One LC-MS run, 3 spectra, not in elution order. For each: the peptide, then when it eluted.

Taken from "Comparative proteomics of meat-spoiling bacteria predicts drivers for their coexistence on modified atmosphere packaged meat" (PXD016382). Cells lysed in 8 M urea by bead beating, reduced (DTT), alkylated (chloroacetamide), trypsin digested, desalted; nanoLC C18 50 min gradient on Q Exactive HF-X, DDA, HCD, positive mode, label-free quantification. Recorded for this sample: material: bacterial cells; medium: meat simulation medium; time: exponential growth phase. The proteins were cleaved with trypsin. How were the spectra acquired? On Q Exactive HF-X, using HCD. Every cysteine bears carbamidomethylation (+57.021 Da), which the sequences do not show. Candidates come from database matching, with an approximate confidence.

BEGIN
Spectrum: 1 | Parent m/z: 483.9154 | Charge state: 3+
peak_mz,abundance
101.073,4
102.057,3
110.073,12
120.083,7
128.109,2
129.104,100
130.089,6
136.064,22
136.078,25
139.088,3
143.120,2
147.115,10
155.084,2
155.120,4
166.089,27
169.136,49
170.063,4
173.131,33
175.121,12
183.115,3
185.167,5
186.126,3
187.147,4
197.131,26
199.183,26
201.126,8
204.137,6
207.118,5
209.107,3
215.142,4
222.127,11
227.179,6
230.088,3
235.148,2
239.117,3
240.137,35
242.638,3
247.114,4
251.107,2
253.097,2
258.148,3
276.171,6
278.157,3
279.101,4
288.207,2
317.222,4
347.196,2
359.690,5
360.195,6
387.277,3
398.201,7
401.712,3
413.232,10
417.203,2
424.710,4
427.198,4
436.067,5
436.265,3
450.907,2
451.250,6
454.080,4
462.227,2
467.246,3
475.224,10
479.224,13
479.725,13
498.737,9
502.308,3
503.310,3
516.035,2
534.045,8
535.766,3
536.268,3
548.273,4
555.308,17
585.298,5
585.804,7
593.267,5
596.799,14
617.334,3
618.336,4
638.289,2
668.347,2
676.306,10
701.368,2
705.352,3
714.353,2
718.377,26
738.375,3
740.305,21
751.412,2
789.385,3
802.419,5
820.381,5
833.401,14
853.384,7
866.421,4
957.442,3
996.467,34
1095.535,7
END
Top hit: EKPVYDYAAHTR
Certainty: 0.99
What each peak is: 102.057 [a1]; 110.073 [imm. H]; 136.078 [imm. Y]; 175.121 [y1]; 207.118 [y3++]; 240.137 [b2-H2O]; 242.638 [y4++]; 258.148 [b2]; 276.171 [y2]; 278.157 [y5++]; 359.690 [y6++]; 360.195 [internal-PVY]; 398.201 [y10+++]; 413.232 [y3]; 417.203 [y7++]; 436.265 [b4-H2O]; 467.246 [y4-NH3]; 475.224 [b8-NH3++]; 498.737 [y8++]; 548.273 [y9++]; 555.308 [y5]; 596.799 [y10++]; 617.334 [b5]; 638.289 [internal-PVYDY]; 714.353 [b6-H2O]; 718.377 [y6]; 833.401 [y7]; 996.467 [y8]; 1095.535 [y9]
tR = 33.8 min

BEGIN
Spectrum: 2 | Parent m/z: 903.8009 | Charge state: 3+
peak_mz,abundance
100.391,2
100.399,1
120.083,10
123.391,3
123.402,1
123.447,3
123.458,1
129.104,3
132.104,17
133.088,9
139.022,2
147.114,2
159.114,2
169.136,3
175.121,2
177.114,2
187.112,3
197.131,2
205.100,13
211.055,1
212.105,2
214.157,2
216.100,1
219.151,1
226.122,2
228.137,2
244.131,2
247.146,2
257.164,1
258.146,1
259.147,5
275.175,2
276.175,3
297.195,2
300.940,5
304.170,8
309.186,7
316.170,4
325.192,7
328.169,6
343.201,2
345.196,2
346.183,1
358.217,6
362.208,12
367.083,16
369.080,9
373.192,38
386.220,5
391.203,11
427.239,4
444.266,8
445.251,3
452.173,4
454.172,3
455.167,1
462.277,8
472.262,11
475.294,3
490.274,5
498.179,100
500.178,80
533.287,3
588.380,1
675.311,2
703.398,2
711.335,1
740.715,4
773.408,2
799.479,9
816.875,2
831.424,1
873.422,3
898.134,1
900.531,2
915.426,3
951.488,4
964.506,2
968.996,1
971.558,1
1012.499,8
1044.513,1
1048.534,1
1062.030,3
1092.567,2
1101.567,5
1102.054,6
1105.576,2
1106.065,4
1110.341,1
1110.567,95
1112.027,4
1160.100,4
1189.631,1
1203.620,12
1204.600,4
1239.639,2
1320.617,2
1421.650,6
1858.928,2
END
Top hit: FGVSVPVSEFDRAEW[+31.9898]ATPNLISQK
Certainty: 0.90
What each peak is: 120.083 [imm. F]; 129.104 [y1-H2O]; 147.114 [y1]; 205.100 [b2]; 226.122 [internal-GVS-H2O]; 244.131 [internal-GVS]; 257.164 [y2-H2O]; 258.146 [y2-NH3]; 275.175 [y2]; 276.175 [a3]; 304.170 [b3]; 325.192 [internal-PNL]; 343.201 [y6-NH3++]; 362.208 [y3]; 373.192 [b4-H2O]; 391.203 [b4]; 462.277 [a5]; 472.262 [b5-H2O]; 475.294 [y4]; 490.274 [b5]; 588.380 [y5]; 675.311 [internal-PVSEFD]; 773.408 [y13++]; 799.479 [y7]; 898.134 [parent-NH3+++]; 900.531 [y8]; 968.996 [y16++]; 971.558 [y9]; 1012.499 [y17++]; 1062.030 [y18++]; 1101.567 [y19-H2O++]; 1102.054 [y19-NH3++]; 1110.567 [y19++]; 1160.100 [y20++]; 1189.631 [y10]; 1203.620 [y21++]
tR = 56.5 min

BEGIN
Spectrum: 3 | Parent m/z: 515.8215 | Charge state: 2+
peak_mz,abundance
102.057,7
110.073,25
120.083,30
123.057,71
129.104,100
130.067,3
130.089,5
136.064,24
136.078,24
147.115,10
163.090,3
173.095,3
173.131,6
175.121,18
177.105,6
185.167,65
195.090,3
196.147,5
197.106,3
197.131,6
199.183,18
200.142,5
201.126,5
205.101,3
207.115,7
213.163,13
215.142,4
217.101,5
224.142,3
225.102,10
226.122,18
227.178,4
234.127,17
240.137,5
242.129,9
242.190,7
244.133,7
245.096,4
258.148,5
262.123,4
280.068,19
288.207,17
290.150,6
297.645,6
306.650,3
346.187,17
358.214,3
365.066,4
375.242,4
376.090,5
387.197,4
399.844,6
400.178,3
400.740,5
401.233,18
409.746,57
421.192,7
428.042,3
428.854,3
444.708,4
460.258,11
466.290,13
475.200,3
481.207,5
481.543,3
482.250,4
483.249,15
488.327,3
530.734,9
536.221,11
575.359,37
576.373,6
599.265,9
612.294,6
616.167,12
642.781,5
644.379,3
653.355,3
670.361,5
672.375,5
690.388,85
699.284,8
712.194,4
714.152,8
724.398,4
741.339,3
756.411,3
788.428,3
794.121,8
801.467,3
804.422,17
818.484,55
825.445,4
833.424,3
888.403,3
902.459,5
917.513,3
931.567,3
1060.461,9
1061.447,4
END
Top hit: VIKN[+0.9840]SILSR
Certainty: 0.99
What each peak is: 175.121 [y1]; 185.167 [a2]; 213.163 [b2]; 358.214 [y3-NH3]; 375.242 [y3]; 400.740 [y7-H2O++]; 401.233 [y7-NH3++]; 409.746 [y7++]; 466.290 [y8++]; 488.327 [y4]; 575.359 [y5]; 672.375 [y6-H2O]; 690.388 [y6]; 818.484 [y7]; 931.567 [y8]
tR = 34.1 min